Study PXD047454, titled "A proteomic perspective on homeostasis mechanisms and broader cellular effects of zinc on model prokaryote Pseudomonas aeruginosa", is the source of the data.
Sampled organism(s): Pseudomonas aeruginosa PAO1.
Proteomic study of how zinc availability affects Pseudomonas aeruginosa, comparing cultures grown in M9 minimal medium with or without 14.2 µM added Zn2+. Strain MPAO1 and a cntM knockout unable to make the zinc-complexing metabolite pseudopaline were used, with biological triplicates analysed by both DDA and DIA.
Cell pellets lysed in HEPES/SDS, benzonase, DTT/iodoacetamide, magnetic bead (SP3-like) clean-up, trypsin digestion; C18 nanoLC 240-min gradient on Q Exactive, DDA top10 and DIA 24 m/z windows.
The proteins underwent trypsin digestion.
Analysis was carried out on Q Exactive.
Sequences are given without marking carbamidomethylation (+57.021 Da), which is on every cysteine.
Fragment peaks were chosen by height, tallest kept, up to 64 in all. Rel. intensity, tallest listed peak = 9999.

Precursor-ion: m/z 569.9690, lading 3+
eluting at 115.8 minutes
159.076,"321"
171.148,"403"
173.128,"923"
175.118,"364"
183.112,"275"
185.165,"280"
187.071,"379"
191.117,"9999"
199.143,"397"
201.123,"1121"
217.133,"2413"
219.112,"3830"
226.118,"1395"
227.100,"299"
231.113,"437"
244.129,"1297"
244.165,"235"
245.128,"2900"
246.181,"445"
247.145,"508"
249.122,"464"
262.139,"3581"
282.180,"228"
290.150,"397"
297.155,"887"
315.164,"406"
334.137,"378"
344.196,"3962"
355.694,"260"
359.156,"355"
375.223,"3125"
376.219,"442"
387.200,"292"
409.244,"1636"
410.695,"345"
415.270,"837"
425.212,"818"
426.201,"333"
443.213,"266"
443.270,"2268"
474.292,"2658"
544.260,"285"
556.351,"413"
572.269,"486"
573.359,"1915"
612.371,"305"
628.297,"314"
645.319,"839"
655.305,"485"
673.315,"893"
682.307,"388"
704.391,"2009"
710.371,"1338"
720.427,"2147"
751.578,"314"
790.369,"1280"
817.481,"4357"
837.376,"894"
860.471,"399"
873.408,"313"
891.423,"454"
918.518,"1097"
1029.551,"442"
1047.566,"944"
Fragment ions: 191.12 -> a2, 817.48 -> y7, 344.20 -> internal PFV, 219.11 -> b2, 262.14 -> y2, 375.22 -> y3, 245.13 -> internal PF, 474.29 -> y4, 217.13 -> internal PF-CO, 720.43 -> y6, 573.36 -> y5, 409.24 -> y7++, 244.13 -> y2-H2O, 790.37 -> b7, 918.52 -> y8, 1047.57 -> y9, 247.15 -> internal FV, 891.42 -> b8, 1029.55 -> y9-H2O, 556.35 -> internal PFVVI, 315.16 -> internal ADK, 171.15 -> internal VV-CO, 290.15 -> b3, 199.14 -> internal VV, 187.07 -> internal AD, 334.14 -> internal FAD, 359.16 -> internal QET, 159.08 -> internal AD-CO, 873.41 -> b8-H2O
Interpretation: AFADKQETPFVVIDK - 0.99
Mods: none | Elemental formula: C79H122N18O24 | Monoisotopic mass: 1706.8879 Da | Precursor error: -1.6 ppm | Explained intensity: 70% | Cleavages seen: 10 of 14 | Protein match: ornithine decarboxylase (speC, Q9HVQ3) | Organism: Pseudomonas aeruginosa | Order not shown by the fragments: A1-F2, D4-Q6, D14-K15